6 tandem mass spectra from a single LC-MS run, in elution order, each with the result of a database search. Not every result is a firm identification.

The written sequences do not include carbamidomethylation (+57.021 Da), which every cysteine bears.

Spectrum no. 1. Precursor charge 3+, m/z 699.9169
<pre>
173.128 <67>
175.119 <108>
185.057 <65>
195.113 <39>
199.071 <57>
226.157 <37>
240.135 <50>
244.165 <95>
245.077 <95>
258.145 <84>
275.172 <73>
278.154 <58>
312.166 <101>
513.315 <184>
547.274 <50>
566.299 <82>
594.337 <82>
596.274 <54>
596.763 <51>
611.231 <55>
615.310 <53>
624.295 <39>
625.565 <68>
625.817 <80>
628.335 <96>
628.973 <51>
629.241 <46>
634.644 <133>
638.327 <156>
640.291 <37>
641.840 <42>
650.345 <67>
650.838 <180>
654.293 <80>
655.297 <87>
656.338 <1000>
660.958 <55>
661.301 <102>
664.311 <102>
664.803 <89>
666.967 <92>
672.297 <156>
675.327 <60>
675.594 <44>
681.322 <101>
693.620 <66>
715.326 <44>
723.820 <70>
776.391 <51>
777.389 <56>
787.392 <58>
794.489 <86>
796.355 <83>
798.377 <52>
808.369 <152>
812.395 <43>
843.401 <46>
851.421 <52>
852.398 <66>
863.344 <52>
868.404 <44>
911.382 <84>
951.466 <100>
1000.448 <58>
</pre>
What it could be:
  S[+79.9663]LDSDESEDEDDDYQQK - possible, 50%
  SLDS[+79.9663]DESEDEDDDYQQK - unlikely, 25%
  SLDSDES[+79.9663]EDEDDDYQQK - unlikely, 15%
Too few site-determining ions to place the modification firmly.
Identified fragments under the best match:
y2+	275.172
y4+	566.299
y5+	681.322
y6+	796.355
y7+	911.382
y2-NH3+	258.145
b6-H3PO4+	629.241

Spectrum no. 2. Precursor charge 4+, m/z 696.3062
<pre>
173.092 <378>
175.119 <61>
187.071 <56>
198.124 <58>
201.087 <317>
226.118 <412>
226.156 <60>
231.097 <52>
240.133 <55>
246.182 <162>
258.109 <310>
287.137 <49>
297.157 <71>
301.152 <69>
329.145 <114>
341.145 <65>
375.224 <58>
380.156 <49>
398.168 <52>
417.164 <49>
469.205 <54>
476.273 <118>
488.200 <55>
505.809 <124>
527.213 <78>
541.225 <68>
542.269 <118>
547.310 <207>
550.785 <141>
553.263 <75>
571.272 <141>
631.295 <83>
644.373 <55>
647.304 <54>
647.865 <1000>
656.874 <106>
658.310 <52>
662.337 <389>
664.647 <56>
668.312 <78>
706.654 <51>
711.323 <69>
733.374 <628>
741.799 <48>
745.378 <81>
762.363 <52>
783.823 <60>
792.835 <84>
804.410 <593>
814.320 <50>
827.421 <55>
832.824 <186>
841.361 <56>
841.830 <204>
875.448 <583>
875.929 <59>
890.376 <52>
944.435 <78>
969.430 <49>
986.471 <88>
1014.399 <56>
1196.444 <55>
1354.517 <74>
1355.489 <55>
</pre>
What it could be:
  AEGAGTEEEGT[+79.9663]PKESEPQAAADATEVK - likely, 65%
  AEGAGT[+79.9663]EEEGTPKESEPQAAADATEVK - unlikely, 20%
  AEGAGTEEEGTPKES[+79.9663]EPQAAADATEVK - unlikely, 15%
Too few site-determining ions to place the modification firmly.
Identified fragments under the best match:
y2+	246.182
y3+	375.224
y4+	476.273
y5+	547.310
y6+	662.337
y7+	733.374
y8+	804.410
y9+	875.448
y11++	550.785
b2+	201.087
b3+	258.109
b4+	329.145
b16++	841.830
y10-NH3+	986.471
y11-NH3++	542.269
b6-H2O+	469.205
b11-H3PO4+	1014.399
b16-H3PO4++	792.835
b16-H2O++	832.824
b17-H3PO4++	841.361
a2+	173.092
a4+	301.152
int. EG	187.071
int. PQ-CO	198.124
int. PQ	226.118
int. PK	226.156
int. TE	231.097
int. GAGT	287.137
int. PQA	297.157
int. GTEE	417.164
int. PKESE	571.272

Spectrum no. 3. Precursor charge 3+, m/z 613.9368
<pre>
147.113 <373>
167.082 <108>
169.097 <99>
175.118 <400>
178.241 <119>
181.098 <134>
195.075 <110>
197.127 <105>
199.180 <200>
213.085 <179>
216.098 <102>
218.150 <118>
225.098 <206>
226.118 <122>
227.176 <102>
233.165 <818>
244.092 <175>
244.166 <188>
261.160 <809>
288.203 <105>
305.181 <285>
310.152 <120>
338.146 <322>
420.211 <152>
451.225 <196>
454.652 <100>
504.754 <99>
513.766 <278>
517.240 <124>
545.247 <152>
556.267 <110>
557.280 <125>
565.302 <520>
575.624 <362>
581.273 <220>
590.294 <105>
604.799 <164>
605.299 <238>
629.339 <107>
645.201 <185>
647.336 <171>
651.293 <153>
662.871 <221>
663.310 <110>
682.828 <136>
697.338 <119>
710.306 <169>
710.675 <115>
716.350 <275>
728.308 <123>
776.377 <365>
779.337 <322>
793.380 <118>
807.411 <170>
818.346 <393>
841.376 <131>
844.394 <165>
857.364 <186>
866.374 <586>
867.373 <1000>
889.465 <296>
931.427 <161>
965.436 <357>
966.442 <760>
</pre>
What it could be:
  NEVHTM[+15.9949]LGQS[+79.9663]TEEIR - probable, 85%
Identified fragments:
y1+	175.118
y2+	288.203
y5+	647.336
b2+	244.092
b5+	581.273
b6+	728.308
b7+	841.376
y6-H3PO4+	716.350
y8-H3PO4++	451.225
b6-H2O+	710.306
a2+	216.098
Another precursor seems to contribute: LFVSGACDASAK, charge 2, m/z 613.30; its peaks: y1+ 147.113, y2+ 218.150, b2+ 261.160, y3+ 305.181, y8+ 779.337, y9+ 866.374, y10+ 965.436

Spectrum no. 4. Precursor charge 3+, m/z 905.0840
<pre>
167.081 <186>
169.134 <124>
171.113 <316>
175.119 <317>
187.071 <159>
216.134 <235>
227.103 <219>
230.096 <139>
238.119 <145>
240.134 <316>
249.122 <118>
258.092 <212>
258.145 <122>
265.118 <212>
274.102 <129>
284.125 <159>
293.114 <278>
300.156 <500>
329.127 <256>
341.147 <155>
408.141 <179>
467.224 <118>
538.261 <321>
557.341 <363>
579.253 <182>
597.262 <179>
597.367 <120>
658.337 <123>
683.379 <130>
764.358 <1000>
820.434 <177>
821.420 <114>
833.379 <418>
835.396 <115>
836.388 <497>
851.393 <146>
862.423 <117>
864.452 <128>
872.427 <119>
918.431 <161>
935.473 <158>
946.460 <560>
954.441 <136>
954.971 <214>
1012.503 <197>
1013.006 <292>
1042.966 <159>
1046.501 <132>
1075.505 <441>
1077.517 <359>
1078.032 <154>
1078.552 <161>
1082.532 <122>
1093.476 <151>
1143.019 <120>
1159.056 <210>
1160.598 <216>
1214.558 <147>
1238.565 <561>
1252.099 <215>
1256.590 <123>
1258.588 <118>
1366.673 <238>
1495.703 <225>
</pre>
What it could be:
  LGEYEDVSKVEKYEIS[+79.9663]PEAYER - confident, 99%
Identified fragments:
y1+	175.119
y3+	467.224
y4+	538.261
y6+	764.358
y15++	954.441
b2+	171.113
b3+	300.156
b14++	835.396
y7-H3PO4+	833.379
y8-H3PO4+	946.460
y9-H3PO4+	1075.505
y10-H3PO4+	1238.565
y11-H3PO4+	1366.673
y12-H3PO4+	1495.703
y17-H3PO4++	1012.503
prec-H3PO4+++	872.427
int. GE	187.071
int. SK	216.134
int. PE	227.103
int. EK-H2O	240.134
int. EK	258.145
int. EY-CO	265.118
int. EY	293.114
int. YED	408.141
y17-H3PO4++ M+1	1013.006

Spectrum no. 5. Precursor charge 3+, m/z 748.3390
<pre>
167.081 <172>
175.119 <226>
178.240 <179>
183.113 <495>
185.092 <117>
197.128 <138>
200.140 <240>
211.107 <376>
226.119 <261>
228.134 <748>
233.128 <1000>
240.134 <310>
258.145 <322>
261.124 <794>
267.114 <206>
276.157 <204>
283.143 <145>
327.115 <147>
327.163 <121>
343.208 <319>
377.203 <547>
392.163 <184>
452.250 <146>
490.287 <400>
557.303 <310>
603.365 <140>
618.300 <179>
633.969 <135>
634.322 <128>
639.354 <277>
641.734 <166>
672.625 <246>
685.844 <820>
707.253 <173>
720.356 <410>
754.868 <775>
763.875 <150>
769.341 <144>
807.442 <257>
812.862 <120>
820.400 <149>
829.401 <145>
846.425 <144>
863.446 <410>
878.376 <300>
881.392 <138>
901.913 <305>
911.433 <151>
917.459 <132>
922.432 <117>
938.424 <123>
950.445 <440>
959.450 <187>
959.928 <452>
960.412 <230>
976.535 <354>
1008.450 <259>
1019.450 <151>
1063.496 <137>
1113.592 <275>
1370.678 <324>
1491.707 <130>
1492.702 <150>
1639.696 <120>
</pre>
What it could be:
  INPYMSS[+79.9663]PCHIEMILTEK - confident, 99%
Identified fragments:
y2+	276.157
y3+	377.203
y4+	490.287
y5+	603.365
y7+	863.446
y8+	976.535
y9+	1113.592
y9++	557.303
y11+	1370.678
y11++	685.844
y12++	769.341
y13++	812.862
y14++	878.376
y15++	959.928
y16++	1008.450
y16+++	672.625
b2+	228.134
y2-H2O+	258.145
y7-NH3+	846.425
y12-H3PO4++	720.356
y13-H3PO4++	763.875
y14-H3PO4++	829.401
y16-H3PO4++	959.450
b2-NH3+	211.107
a2+	200.140
int. PY-CO	233.128
int. PY	261.124
int. PYM	392.163

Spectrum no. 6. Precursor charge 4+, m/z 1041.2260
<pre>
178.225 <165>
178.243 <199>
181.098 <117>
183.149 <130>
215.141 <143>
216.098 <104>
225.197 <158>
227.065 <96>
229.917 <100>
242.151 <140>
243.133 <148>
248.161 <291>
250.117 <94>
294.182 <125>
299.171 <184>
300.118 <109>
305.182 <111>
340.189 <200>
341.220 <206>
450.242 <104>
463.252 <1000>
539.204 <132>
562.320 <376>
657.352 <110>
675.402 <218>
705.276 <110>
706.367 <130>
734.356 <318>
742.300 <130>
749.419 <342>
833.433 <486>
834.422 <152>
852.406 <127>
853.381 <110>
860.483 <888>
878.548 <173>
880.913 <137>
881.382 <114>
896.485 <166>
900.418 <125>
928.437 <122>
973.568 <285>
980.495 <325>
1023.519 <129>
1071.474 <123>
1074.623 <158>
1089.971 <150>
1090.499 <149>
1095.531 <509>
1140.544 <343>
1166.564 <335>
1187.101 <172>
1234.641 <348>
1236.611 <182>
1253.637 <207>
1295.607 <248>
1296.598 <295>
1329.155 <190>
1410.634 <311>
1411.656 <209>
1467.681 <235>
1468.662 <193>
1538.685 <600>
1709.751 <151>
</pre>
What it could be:
  [-17.0265]-QPLQFHVFDAEDGATS[+79.9663]PSSDTFLGSTECTLGQIVSQTK - possible, 40%
  [-17.0265]-QPLQFHVFDAEDGATSPSS[+79.9663]DTFLGSTECTLGQIVSQTK - unlikely, 15%
  [-17.0265]-QPLQFHVFDAEDGATSPS[+79.9663]SDTFLGSTECTLGQIVSQTK - unlikely, 10%
  [-17.0265]-QPLQFHVFDAEDGATSPSSDTFLGS[+79.9663]TECTLGQIVSQTK - unlikely, 10%
Too few site-determining ions to place the modification firmly.
Identified fragments under the best match:
y2+	248.161
y4+	463.252
y5+	562.320
y6+	675.402
y8+	860.483
y9+	973.568
y10+	1074.623
y11+	1234.641
b4+	450.242
b6+	734.356
b7+	833.433
b8+	980.495
b9+	1095.531
b10+	1166.564
b11+	1295.607
b12+	1410.634
b14+	1538.685
a2+	181.098
a3+	294.182
a6+	706.367
int. TL	215.141
int. SQ	216.098
int. LQ	242.151
int. LGQ	299.171
int. QIV	341.220

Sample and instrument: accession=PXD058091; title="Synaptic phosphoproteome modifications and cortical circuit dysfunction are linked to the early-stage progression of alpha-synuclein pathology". Source organism: Mus musculus. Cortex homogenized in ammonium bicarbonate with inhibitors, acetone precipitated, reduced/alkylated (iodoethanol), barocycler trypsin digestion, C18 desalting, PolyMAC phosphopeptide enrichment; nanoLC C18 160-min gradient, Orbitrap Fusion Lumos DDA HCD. Recorded for this sample: strain: C57; material: sensorimotor cortex homogenate; treatment: alpha-synuclein preformed fibrils; time: 3 months post-injection; extract: phosphopeptide enrichment (PolyMAC). The proteins had been digested by trypsin. Spectra from Orbitrap Fusion Lumos, fragmentation method HCD.